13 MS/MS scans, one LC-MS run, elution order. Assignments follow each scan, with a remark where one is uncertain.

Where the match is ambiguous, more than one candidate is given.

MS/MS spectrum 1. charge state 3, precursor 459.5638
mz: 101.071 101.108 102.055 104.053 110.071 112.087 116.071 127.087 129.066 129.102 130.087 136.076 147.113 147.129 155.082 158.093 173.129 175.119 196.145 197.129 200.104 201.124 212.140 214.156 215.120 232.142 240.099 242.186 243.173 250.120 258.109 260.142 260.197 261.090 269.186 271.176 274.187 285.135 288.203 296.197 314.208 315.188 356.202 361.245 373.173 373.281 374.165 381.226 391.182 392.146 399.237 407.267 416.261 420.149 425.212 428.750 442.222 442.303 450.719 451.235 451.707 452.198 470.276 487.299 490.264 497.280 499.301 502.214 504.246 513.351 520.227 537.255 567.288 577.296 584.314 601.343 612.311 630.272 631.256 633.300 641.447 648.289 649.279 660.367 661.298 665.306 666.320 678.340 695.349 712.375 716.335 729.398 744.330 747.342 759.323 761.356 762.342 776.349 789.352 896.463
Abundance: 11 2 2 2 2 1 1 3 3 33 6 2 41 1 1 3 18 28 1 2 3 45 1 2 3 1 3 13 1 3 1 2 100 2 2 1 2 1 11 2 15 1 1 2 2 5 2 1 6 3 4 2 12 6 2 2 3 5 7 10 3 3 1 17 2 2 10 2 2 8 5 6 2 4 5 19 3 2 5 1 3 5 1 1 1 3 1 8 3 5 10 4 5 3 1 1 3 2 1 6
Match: KMMEQQNAQIR
Conf.: very high, 99%
Not ruled out: none
Matched intensity: 26%
Bond coverage: 9 of 10
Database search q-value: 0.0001
From protein: Iron-sulfur cluster carrier protein (MMP0704, Q6LZC5)
Peak labels: 101.071: imm(Q), 101.108: a1, 102.055: imm(E), 104.053: imm(M), 112.087: imm(R-17), 158.093: y1-17, 175.119: y1, 260.142: b2, 271.176: y2-17, 288.203: y2, 373.173: b3-18, 391.182: b3, 399.237: y3-17, 416.261: y3, 470.276: y4-17, 487.299: y4, 502.214: b4-18, 520.227: b4, 584.314: y5-17, 601.343: y5, 630.272: b5-18, 631.256: b5-17, 648.289: b5, 712.375: y6-17, 729.398: y6, 759.323: b6-17, 776.349: b6

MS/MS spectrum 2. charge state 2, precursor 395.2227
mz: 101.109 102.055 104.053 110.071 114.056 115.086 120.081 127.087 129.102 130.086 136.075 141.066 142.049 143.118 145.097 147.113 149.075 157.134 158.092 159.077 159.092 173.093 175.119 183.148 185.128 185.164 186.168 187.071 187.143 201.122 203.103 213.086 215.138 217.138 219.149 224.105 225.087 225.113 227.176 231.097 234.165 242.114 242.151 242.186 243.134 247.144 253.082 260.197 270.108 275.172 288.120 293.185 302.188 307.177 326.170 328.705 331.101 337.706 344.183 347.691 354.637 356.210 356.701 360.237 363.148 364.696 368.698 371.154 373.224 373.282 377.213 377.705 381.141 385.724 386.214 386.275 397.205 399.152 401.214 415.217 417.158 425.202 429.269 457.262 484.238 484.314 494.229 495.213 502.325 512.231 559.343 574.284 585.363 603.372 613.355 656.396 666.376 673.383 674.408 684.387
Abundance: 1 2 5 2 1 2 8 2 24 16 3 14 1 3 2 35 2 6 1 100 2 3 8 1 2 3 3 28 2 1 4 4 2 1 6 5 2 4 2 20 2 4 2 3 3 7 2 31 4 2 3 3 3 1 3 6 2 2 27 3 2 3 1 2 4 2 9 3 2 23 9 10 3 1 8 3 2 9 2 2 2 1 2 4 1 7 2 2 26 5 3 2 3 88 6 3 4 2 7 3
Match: DATEILK
Conf.: very high, 99%
Not ruled out: none
Matched intensity: 71%
Bond coverage: 6 of 6
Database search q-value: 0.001
From protein: ATP/GTP-binding site motif A (P-loop):ABC transporter:AAA ATPase (MMP1630, Q6LWS6)
Peak labels: 101.109: imm(K), 102.055: imm(E), 129.102: y1-18, 130.086: y1-17, 145.097: int. AT-28, 147.113: y1, 159.077: a2, 173.093: int. AT, 187.071: b2, 203.103: int. TE-28, 213.086: int. TE-18, 215.138: int. EI-28, 227.176: int. IL, 231.097: int. TE, 242.186: y2-18, 243.134: int. EI, 260.197: y2, 270.108: b3-18, 288.120: b3, 293.185: y5-18(2+), 302.188: y5(2+), 326.170: int. TEI-18, 328.705: y6-18(2+), 337.706: y6(2+), 344.183: int. TEI, 373.282: y3, 386.214: p-18(2+), 399.152: b4-18, 415.217: int. ATEI, 417.158: b4, 484.314: y4-18, 502.325: y4, 512.231: b5-18, 585.363: y5-18, 603.372: y5, 656.396: y6-18, 674.408: y6

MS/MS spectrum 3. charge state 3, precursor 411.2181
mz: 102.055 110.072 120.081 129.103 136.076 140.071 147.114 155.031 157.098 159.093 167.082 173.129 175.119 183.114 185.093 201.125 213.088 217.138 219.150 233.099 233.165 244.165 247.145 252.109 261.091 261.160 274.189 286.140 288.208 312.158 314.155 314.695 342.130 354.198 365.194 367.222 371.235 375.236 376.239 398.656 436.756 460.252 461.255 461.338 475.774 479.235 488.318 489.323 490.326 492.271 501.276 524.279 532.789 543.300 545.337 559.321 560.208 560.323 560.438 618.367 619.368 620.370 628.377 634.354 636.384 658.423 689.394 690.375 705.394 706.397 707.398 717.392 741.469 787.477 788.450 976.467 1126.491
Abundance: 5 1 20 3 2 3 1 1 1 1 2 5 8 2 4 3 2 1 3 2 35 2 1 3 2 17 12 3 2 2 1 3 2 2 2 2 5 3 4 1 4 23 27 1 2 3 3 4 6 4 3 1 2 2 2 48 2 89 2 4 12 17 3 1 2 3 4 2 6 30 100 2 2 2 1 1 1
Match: ETEMIDRLPK
Conf.: high, 90%
Not ruled out: none
Matched intensity: 6%
Bond coverage: 6 of 9
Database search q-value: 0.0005
From protein: Threonine synthase (thrC, Q6M0Y3)
Peak labels: 102.055: a1, 129.103: y1-18, 147.114: y1, 213.088: b2-18, 244.165: y2, 314.695: y5(2+), 342.130: b3-18, 371.235: y6(2+), 436.756: y7(2+), 492.271: y8-18(2+), 501.276: y8(2+), 628.377: y5, 741.469: y6

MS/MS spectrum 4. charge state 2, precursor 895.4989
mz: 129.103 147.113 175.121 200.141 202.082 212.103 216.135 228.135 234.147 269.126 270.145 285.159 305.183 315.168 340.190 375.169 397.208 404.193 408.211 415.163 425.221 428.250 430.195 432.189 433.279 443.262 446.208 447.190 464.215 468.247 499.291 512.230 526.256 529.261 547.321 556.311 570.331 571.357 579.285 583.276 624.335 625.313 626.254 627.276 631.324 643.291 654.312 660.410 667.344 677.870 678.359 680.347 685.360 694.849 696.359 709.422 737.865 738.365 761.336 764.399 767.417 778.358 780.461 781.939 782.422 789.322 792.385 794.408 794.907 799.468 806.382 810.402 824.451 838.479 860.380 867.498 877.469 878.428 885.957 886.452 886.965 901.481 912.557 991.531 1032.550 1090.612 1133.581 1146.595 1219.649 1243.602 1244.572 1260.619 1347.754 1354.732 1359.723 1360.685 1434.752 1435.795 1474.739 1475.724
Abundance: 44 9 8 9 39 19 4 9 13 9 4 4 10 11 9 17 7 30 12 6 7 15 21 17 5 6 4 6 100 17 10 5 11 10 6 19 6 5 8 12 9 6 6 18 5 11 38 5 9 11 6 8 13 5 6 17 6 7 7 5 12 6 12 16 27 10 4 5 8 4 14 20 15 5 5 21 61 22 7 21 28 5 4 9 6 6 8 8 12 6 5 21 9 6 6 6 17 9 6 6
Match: NLKSKEVIVEEISSSK
Conf.: high, 90%
Not ruled out: none
Matched intensity: 14%
Bond coverage: 10 of 15
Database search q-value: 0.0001
From protein: CBS domain-containing protein (MMP1251, Q6LXU6)
Peak labels: 129.103: y1-18, 147.113: y1, 200.141: a2, 216.135: y2-18, 228.135: b2, 234.147: y2, 408.211: y4, 443.262: b4, 571.357: b5, 781.939: y14(2+), 799.468: b7, 838.479: y15(2+), 912.557: b8, 991.531: y9, 1090.612: y10, 1219.649: y11, 1347.754: y12

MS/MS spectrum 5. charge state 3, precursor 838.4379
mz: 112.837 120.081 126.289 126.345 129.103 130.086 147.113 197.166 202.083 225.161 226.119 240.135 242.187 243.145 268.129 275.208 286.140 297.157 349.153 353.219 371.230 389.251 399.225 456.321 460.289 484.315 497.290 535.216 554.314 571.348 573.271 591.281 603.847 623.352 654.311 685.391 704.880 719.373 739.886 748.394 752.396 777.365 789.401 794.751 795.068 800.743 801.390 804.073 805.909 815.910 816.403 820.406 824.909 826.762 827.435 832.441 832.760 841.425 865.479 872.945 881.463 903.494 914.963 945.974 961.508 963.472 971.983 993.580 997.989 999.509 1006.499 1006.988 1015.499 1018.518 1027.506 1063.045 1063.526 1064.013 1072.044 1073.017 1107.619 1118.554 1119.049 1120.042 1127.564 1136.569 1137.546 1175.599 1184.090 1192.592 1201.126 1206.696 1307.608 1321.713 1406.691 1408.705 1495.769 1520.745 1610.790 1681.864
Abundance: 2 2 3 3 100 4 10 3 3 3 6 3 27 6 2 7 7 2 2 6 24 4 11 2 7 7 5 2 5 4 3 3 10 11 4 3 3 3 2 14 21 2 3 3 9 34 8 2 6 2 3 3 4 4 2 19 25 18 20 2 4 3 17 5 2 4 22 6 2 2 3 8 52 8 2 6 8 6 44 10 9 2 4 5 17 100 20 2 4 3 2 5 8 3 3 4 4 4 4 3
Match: LKELSNFADSSDVNKIEYANKK
Conf.: very high, 99%
Not ruled out: none
Matched intensity: 83%
Bond coverage: 21 of 21
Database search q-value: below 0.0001
From protein: Indolepyruvate oxidoreductase subunit IorA (iorA2, Q6LZB6)
Peak labels: 120.081: imm(F), 129.103: y1-18, 130.086: y1-17, 147.113: y1, 202.083: int. SN, 225.161: b2-17, 242.187: b2, 243.145: int. NK, 275.208: y2, 349.153: int. SNF, 353.219: b3-18, 371.230: b3, 389.251: y3, 456.321: a4, 460.289: y4, 484.315: b4, 497.290: y8(2+), 554.314: y9(2+), 571.348: b5, 603.847: y10(2+), 623.352: y5, 654.311: b12(2+), 685.391: b6, 704.880: y12(2+), 739.886: y13-17(2+), 748.394: y13(2+), 752.396: y6, 800.743: y21(3+), 805.909: y14(2+), 815.910: b15-18(2+), 816.403: b15-17(2+), 824.909: b15(2+), 832.760: p-17(3+), 841.425: y15(2+), 865.479: y7, 872.945: b16-17(2+), 881.463: b16(2+), 903.494: b8, 914.963: y16(2+), 945.974: b17(2+), 963.472: y17-17(2+), 971.983: y17(2+), 993.580: y8, 1006.499: y18-18(2+), 1006.988: y18-17(2+), 1015.499: y18(2+), 1018.518: b9, 1027.506: b18(2+), 1063.045: b19(2+), 1063.526: y19-17(2+), 1072.044: y19(2+), 1107.619: y9, 1120.042: b20(2+), 1127.564: y20-18(2+), 1136.569: y20(2+), 1175.599: b21-17(2+), 1184.090: b21(2+), 1192.592: b11, 1206.696: y10, 1307.608: b12, 1321.713: y11, 1406.691: b13, 1495.769: y13, 1520.745: b14, 1610.790: y14, 1681.864: y15

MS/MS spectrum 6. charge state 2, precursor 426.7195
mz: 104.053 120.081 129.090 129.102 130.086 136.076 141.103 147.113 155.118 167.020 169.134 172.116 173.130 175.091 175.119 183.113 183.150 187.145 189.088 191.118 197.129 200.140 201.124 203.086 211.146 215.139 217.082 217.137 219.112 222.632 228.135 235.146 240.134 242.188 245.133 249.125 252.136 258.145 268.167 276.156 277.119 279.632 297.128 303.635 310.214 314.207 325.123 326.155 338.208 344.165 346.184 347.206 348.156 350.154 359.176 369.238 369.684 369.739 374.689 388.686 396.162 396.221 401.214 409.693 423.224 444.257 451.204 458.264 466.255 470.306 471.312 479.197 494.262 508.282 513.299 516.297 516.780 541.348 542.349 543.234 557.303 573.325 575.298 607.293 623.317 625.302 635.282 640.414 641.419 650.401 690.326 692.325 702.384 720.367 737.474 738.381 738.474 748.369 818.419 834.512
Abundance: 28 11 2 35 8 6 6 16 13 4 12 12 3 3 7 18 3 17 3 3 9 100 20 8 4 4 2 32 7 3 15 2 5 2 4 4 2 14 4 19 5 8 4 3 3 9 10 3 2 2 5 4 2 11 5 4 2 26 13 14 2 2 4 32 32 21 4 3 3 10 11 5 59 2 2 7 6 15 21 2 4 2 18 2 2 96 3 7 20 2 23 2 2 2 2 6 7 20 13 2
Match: NLMAFEK
Conf.: very high, 99%
Not ruled out: none
Matched intensity: 43%
Bond coverage: 6 of 6
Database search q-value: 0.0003
From protein: 2-oxoglutarate oxidoreductase gamma subunit (korG, Q6LXN4)
Peak labels: 104.053: imm(M), 120.081: imm(F), 129.102: y1-18, 130.086: y1-17, 147.113: y1, 200.140: a2, 228.135: b2, 258.145: y2-18, 276.156: y2, 348.156: int. AFE, 350.154: int. MAF, 359.176: b3, 423.224: y3, 479.197: int. MAFE, 494.262: y4, 607.293: y5-18, 625.302: y5, 738.381: y6
Probably co-isolated: MITLKDMPTAR/3 at m/z 426.23, with 175.119: y1, 245.133: b2, 347.206: y3, 444.257: y4, 575.298: y5, 690.326: y6, 702.384: b6, 818.419: y7

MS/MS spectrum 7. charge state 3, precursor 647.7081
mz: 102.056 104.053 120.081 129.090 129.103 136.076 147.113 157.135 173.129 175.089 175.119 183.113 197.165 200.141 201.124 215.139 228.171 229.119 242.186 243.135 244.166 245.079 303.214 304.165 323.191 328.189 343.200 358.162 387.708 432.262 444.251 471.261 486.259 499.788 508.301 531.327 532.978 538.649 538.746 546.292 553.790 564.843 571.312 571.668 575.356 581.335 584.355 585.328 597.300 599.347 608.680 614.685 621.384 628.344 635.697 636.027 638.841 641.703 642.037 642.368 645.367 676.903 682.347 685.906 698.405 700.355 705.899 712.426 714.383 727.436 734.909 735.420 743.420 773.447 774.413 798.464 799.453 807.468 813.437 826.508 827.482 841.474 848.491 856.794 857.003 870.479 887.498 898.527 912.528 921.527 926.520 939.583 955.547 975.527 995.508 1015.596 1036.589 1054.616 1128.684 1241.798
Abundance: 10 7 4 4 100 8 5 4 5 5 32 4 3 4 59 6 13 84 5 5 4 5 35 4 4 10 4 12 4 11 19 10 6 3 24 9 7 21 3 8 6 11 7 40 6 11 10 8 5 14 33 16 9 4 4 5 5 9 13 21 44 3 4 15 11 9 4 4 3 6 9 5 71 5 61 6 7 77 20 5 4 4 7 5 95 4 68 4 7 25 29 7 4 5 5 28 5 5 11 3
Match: VEVKDELLKLENVEKR
Conf.: low, 50%
Not ruled out: VEVKDEIIKLENVEKR, low, 50%
Peak labels for the first candidate: 102.056: imm(E), 175.119: y1, 201.124: a2, 215.139: int. EL-28, 228.171: int. VK, 229.119: b2, 242.186: int. LK, 243.135: int. EL, 245.079: int. DE, 303.214: y2, 323.191: y5(2+), 328.189: b3, 343.200: int. VKD, 358.162: int. DEL, 387.708: y6(2+), 432.262: y3, 444.251: y7(2+), 471.261: int. NVEK, 486.259: int. KDEL, 499.788: y8-17(2+), 508.301: y8(2+), 531.327: y4, 538.649: y13(3+), 564.843: y9(2+), 571.312: b5, 571.668: y14(3+), 575.356: b10-18(2+), 584.355: b10(2+), 614.685: y15(3+), 621.384: y10(2+), 628.344: y5-17, 641.703: p-18(3+), 642.037: p-17(3+), 642.368: p-17(3+)+i, 645.367: y5, 676.903: y11-18(2+), 682.347: b6-18, 685.906: y11(2+), 700.355: b6, 705.899: b12(2+), 734.909: y12-17(2+), 743.420: y12(2+), 774.413: y6, 798.464: y13-18(2+), 807.468: y13(2+), 813.437: b7, 848.491: y14-17(2+), 857.003: y14(2+), 870.479: y7-17, 887.498: y7, 898.527: a8, 912.528: y15-18(2+), 921.527: y15(2+), 926.520: b8, 1015.596: y8, 1054.616: b9, 1128.684: y9

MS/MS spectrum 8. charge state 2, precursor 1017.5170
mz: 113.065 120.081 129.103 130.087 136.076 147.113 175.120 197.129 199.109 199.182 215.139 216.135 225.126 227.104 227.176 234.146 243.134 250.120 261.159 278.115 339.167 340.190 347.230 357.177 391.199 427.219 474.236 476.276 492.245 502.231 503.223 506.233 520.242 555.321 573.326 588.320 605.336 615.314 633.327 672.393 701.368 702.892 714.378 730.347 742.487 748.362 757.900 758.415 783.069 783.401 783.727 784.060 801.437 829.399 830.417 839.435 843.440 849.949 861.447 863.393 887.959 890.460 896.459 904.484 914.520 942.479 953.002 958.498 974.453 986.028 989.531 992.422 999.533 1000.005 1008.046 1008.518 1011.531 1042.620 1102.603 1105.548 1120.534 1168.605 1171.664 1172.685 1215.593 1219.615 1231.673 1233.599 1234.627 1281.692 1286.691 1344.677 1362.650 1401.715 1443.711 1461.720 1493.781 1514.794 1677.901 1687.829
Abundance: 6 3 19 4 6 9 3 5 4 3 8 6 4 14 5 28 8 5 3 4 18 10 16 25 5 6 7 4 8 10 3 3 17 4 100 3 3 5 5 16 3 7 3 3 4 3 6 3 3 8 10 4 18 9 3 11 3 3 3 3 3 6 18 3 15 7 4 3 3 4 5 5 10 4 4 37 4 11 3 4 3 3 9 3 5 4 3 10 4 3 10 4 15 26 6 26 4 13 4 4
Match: ELNYLDDEKIEVPEISK
Conf.: very high, 99%
Not ruled out: none
Matched intensity: 77%
Bond coverage: 16 of 16
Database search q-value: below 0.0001
From protein: Flagella accessory protein D (flaD, Q6LWN9)
Peak labels: 129.103: y1-18, 130.087: y1-17, 136.076: imm(Y), 147.113: y1, 197.129: int. VP, 199.109: int. PE-28, 215.139: a2, 216.135: y2-18, 225.126: b2-18, 227.104: int. PE, 234.146: y2, 243.134: b2, 250.120: int. NY-28, 278.115: int. NY, 339.167: b3-18, 340.190: int. PEI, 347.230: y3, 357.177: b3, 391.199: int. LNY, 427.219: int. PEIS, 476.276: y4, 492.245: a4, 502.231: b4-18, 503.223: b4-17, 520.242: b4, 555.321: y5-18, 573.326: y5, 605.336: a5, 615.314: b5-18, 633.327: b5, 672.393: y6, 701.368: y12(2+), 730.347: b6-18, 748.362: b6, 757.900: y13(2+), 801.437: y7, 830.417: y14-18(2+), 839.435: y14(2+), 863.393: b7, 896.459: y15(2+), 914.520: y8, 953.002: y16(2+), 992.422: b8, 1008.518: p-18(2+), 1042.620: y9, 1120.534: b9, 1171.664: y10, 1215.593: b10-18, 1233.599: b10, 1286.691: y11, 1362.650: b11, 1401.715: y12, 1443.711: b12-18, 1461.720: b12, 1514.794: y13, 1687.829: b14

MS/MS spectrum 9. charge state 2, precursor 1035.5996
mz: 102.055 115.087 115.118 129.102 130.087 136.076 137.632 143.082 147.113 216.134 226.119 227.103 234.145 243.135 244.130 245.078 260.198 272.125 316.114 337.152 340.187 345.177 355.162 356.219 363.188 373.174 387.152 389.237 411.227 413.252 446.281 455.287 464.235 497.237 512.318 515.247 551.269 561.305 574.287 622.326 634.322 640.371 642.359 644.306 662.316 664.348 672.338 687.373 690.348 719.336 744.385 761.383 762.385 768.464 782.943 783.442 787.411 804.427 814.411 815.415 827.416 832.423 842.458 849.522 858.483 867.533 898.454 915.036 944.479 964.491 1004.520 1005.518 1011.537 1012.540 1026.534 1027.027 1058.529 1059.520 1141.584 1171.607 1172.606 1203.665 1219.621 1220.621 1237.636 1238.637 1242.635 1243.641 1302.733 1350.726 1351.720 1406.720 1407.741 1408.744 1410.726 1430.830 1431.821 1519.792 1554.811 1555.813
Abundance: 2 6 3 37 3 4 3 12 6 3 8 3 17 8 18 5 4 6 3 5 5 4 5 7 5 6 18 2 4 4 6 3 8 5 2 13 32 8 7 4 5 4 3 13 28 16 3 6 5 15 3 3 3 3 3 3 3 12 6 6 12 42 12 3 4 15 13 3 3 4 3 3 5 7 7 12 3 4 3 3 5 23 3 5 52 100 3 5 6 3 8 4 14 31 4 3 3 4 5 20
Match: LEIVGQKVPVFAAETVEIK
Conf.: high, 90%
Not ruled out: none
Matched intensity: 17%
Bond coverage: 9 of 18
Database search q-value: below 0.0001
From protein: DUF22 domain-containing protein (MMP1047, Q6LYE4)
Peak labels: 102.055: imm(E), 129.102: y1-18, 130.087: y1-17, 147.113: y1, 243.135: b2, 260.198: y2, 356.219: b3, 389.237: y3, 455.287: b4, 640.371: b6, 768.464: b7, 782.943: b15-18(2+), 783.442: b15-17(2+), 842.458: y8-18, 849.522: b8-18, 867.533: b8, 1203.665: y11, 1302.733: y12, 1430.830: y13, 1431.821: y13+i
Probably co-isolated: AAEDKFGLPEIAYISTESK/2 at m/z 1035.03, with 143.082: b2, 234.145: y2, 272.125: b3, 363.188: y3, 387.152: b4, 464.235: y4, 515.247: b5, 551.269: y5, 662.316: b6, 664.348: y6, 719.336: b7, 827.416: y7, 832.423: b8, 898.454: y8, 1011.537: y9, 1171.607: b11, 1237.636: y11, 1242.635: b12, 1350.726: y12, 1407.741: y13, 1554.811: y14

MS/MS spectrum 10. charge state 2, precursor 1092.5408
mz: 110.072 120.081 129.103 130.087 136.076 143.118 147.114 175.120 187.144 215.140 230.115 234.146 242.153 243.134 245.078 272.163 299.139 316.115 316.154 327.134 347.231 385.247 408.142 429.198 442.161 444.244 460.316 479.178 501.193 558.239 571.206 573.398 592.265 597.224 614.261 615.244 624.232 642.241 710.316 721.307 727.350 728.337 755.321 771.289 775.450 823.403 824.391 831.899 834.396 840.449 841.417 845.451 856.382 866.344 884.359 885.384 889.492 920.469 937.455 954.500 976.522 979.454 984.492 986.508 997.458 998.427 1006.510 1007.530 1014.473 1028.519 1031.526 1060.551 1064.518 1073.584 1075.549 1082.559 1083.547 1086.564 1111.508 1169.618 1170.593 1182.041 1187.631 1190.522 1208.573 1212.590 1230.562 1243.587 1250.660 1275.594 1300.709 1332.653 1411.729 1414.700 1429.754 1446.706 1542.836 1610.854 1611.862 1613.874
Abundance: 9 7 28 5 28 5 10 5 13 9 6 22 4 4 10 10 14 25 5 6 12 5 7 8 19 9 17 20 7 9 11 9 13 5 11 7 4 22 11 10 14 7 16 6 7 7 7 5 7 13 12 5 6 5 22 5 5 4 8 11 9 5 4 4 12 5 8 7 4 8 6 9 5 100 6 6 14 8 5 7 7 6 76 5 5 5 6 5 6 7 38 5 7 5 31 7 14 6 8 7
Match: YYDEALEINPSNSDILISK
Conf.: very high, 99%
Not ruled out: none
Matched intensity: 63%
Bond coverage: 16 of 18
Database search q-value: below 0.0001
From protein: Uncharacterized protein (MMP0276, Q6M0J4)
Peak labels: 129.103: y1-18, 130.087: y1-17, 136.076: imm(Y), 147.114: y1, 215.140: int. LE-28, 234.146: y2, 243.134: int. LE, 245.078: int. DE, 299.139: a2, 316.115: int. DEA, 327.134: b2, 347.231: y3, 408.142: int. YDE, 429.198: int. DEAL, 442.161: b3, 460.316: y4, 479.178: int. YDEA, 501.193: int. PSNSD, 571.206: b4, 573.398: y5, 624.232: b5-18, 642.241: b5, 755.321: b6, 775.450: y7, 866.344: b7-18, 884.359: b7, 889.492: y8, 920.469: y17-18(2+), 976.522: y9, 979.454: b8-18, 997.458: b8, 1073.584: y10, 1083.547: p-18(2+), 1111.508: b9, 1169.618: y11-18, 1170.593: y11-17, 1187.631: y11, 1190.522: b10-18, 1300.709: y12, 1411.729: y13-18, 1429.754: y13, 1542.836: y14, 1613.874: y15

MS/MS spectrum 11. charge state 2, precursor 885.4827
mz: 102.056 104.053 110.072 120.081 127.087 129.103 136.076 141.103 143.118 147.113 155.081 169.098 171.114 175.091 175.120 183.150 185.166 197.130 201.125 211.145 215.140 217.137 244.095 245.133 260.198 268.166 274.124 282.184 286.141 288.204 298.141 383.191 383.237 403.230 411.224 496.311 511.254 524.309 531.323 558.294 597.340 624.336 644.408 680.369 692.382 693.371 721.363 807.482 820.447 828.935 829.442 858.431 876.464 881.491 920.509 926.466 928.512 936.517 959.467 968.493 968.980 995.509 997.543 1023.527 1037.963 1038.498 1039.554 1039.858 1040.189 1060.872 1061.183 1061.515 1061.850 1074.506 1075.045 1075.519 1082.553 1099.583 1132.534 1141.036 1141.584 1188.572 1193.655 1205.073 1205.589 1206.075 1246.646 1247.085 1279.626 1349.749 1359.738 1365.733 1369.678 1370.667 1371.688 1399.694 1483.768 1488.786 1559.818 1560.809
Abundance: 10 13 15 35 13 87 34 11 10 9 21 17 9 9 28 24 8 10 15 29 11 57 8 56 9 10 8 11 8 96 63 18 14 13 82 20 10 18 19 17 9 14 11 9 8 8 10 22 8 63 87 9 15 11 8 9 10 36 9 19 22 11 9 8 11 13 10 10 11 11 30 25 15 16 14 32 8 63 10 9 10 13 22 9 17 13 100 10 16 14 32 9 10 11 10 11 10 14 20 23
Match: IPAEIFYEYIKDLR
Conf.: very high, 99%
Not ruled out: none
Matched intensity: 49%
Bond coverage: 13 of 13
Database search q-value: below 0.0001
From protein: RNA-free ribonuclease P (MMP1472, Q6LX80)
Peak labels: 102.056: imm(E), 120.081: imm(F), 136.076: imm(Y), 175.120: y1, 183.150: a2, 211.145: b2, 282.184: b3, 288.204: y2, 298.141: int. PAE, 403.230: y3, 411.224: b4, 496.311: a5, 524.309: b5, 531.323: y4, 558.294: int. PAEIF, 644.408: y5, 680.369: y10(2+), 807.482: y6, 828.935: y13(2+), 829.442: y13(2+)+i, 876.464: p-18(2+), 936.517: y7, 1082.553: y8-17, 1099.583: y8, 1246.646: y9, 1359.738: y10, 1488.786: y11, 1559.818: y12, 1560.809: y12+i

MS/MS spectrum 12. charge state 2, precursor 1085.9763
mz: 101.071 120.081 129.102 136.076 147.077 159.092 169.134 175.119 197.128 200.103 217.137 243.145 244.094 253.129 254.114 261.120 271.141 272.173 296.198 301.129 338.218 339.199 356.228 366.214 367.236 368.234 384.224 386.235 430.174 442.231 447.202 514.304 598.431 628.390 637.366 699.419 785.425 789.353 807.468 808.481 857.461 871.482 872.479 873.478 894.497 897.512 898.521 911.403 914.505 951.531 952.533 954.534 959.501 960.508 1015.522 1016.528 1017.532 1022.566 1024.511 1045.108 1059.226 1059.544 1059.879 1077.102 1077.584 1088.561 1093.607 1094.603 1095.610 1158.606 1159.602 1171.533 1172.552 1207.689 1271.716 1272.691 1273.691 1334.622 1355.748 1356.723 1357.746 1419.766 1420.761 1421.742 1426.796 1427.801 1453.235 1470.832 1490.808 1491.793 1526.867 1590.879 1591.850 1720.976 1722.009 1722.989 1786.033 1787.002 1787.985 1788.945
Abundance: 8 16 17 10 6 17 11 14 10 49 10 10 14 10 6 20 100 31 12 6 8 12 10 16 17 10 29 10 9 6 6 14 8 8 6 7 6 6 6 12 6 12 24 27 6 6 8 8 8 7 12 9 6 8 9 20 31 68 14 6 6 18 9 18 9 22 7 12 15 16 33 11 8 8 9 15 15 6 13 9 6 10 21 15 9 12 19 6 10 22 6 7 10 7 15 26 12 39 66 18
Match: KYNQDFDLFYNEFWNQ
Conf.: high, 90%
Not ruled out: none
Matched intensity: 9%
Bond coverage: 7 of 15
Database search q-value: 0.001
From protein: Dihydropteroate synthase, DHPS:Dihydropteroate synthase-related protein synthase-related protein (MMP1580, Q6LWX4)
Peak labels: 101.071: imm(Q), 120.081: imm(F), 136.076: imm(Y), 147.077: y1, 159.092: imm(W), 244.094: y2-17, 261.120: y2, 430.174: y3-17, 447.202: y3, 789.353: b12(2+), 911.403: b7, 1171.533: b9, 1334.622: b10

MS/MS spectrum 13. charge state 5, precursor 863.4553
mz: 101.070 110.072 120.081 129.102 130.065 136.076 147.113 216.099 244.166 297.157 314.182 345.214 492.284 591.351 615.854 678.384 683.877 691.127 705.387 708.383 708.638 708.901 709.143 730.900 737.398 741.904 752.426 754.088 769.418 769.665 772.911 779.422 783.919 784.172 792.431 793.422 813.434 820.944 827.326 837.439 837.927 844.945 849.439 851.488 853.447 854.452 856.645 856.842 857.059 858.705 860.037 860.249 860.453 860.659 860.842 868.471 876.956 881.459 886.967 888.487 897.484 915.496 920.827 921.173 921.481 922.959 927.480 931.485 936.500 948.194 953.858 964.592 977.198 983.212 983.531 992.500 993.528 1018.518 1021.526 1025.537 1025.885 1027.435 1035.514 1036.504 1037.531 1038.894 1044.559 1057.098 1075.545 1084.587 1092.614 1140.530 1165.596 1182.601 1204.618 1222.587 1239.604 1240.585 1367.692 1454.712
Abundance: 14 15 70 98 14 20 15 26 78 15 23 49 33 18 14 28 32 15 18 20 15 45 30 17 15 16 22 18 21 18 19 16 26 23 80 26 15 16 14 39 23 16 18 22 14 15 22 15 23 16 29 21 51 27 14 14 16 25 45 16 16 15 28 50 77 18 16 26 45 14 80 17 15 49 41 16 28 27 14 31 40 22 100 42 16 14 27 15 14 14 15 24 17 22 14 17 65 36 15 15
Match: KANPEVLVIQHGEEEVVKIFKDWAVSQGFNENSVFTPK
Conf.: very high, 99%
Not ruled out: none
Matched intensity: 50%
Bond coverage: 24 of 37
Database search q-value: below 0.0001
From protein: Rhodopsin-like GPCR superfamily:Beta-lactamase-like (MMP0431, Q6M041)
Peak labels: 101.070: imm(Q), 110.072: imm(H), 120.081: imm(F), 129.102: y1-18, 147.113: y1, 216.099: int. SQ, 244.166: y2, 297.157: b3-17, 314.182: b3, 345.214: y3, 492.284: y4, 591.351: y5, 678.384: y6, 708.383: b13(2+), 752.426: b7, 754.088: b20(3+), 772.911: b14(2+), 792.431: y7, 837.439: b15(2+), 851.488: b8, 860.037: p-17(5+), 886.967: b16(2+), 920.827: b24(3+), 921.481: y8, 927.480: b17-18(2+), 936.500: b17(2+), 953.858: b25(3+), 964.592: b9, 1018.518: y18-18(2+), 1025.537: b27(3+), 1035.514: y9, 1044.559: b28(3+), 1057.098: b19(2+), 1182.601: y10, 1222.587: y11-17, 1239.604: y11, 1454.712: y13

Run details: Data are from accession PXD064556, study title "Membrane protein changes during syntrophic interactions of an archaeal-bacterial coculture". Species in the dataset: Nitratidesulfovibrio vulgaris str. Hildenborough and Methanococcus maripaludis S2. Sample conditions: treatment: monoculture; material: whole cells; medium: CCMA medium, anaerobic, 37 °C; time: stationary phase. Peptides were generated by digestion with trypsin. Instrument: Orbitrap Exploris 480 (fragmentation by HCD).